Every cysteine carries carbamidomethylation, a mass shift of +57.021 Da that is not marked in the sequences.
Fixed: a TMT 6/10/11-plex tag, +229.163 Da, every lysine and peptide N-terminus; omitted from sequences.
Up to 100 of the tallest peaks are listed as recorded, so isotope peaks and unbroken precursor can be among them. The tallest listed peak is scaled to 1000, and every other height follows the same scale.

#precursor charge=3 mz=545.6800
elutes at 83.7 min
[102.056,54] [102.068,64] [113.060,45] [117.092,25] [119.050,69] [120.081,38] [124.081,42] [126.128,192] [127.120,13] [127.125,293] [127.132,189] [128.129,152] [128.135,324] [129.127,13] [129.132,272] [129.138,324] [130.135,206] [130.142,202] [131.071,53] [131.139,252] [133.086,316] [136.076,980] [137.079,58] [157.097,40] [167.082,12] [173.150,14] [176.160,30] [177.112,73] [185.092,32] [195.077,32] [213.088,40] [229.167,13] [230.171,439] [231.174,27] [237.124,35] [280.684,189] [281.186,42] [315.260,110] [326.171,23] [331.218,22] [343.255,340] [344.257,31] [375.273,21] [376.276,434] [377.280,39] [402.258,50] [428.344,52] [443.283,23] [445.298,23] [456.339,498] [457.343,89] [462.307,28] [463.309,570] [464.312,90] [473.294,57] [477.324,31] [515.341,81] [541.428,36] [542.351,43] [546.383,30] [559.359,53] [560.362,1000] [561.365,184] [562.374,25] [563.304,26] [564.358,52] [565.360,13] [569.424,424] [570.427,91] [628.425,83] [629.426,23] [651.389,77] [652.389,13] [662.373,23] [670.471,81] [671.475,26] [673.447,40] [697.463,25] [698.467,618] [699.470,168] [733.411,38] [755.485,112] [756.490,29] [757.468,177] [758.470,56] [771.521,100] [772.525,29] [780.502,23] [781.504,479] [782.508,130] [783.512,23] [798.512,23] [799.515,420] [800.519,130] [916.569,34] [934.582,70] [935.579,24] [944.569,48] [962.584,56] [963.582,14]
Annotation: 376.276 [y1]; 463.309 [y2]; 560.362 [y3]; 280.684 [y3 2+]; 673.447 [y4]; 343.255 [b1]; 456.339 [b2]; 569.424 [b3]; 698.467 [b4]; 799.515 [b5]; 962.584 [b6]; 445.298 [y2-H2O]; 542.351 [y3-H2O]; 781.504 [b5-H2O]; 944.569 [b6-H2O]; 315.260 [a1]; 428.344 [a2]; 541.428 [a3]; 670.471 [a4]; 771.521 [a5]; 934.582 [a6]; 157.097 [internal PS-CO]; 167.082 [internal PS-H2O]; 185.092 [internal PS]; 102.056 [E immonium]; 136.076 [Y immonium]; 230.171 [intact tag]; 126.128 [tag reporter]; 127.120 [tag reporter]; 127.125 [tag reporter]; 127.132 [tag reporter]; 128.129 [tag reporter]; 128.135 [tag reporter]; 129.127 [tag reporter]; 129.132 [tag reporter]; 129.138 [tag reporter]; 130.135 [tag reporter]; 130.142 [tag reporter]; 131.139 [tag reporter]; 137.079 [Y immonium isotope]; 231.174 [intact tag isotope]; 281.186 [y3 2+ isotope]; 344.257 [b1 isotope]; 377.280 [y1 isotope]; 457.343 [b2 isotope]; 464.312 [y2 isotope]; 561.365 [y3 isotope]; 570.427 [b3 isotope]; 671.475 [a4 isotope]; 699.470 [b4 isotope]; 772.525 [a5 isotope]; 782.508 [b5-H2O isotope]; 783.512 [b5-H2O 2nd isotope]; 800.519 [b5 isotope]; 935.579 [a6 isotope]; 963.582 [b6 isotope]
Top hit: LLLETYLPSK
Chance of being right: 99%
Runners-up: none
Modified residues: only the fixed ones
Molecular formula: C72[13C]8H133N13[15N]2O20
Theoretical neutral mass: 1634.0060 Da
Precursor mass error: +7.4 ppm
Intensity explained: 83%
Backbone bonds with an ion: 9 of 9
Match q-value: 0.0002
Protein: Nucleolar protein 56 (Nop56, Q9D6Z1)
Protein positions: 78-87
Neutral mass: 1634.018 Da
Order not fixed by the main ion series: none
Likely co-fragmented peptide: DAFVAIVQSVK/3 at m/z 545.67, with 562.374 [y3]; 563.304 [b3]; 662.373 [b4]; 733.411 [b5]

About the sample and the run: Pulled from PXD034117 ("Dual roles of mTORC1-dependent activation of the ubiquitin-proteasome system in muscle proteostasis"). The sample is from Mus musculus. The sample: material: skeletal muscle. The protease here was trypsin. Spectra were acquired on Q Exactive HF.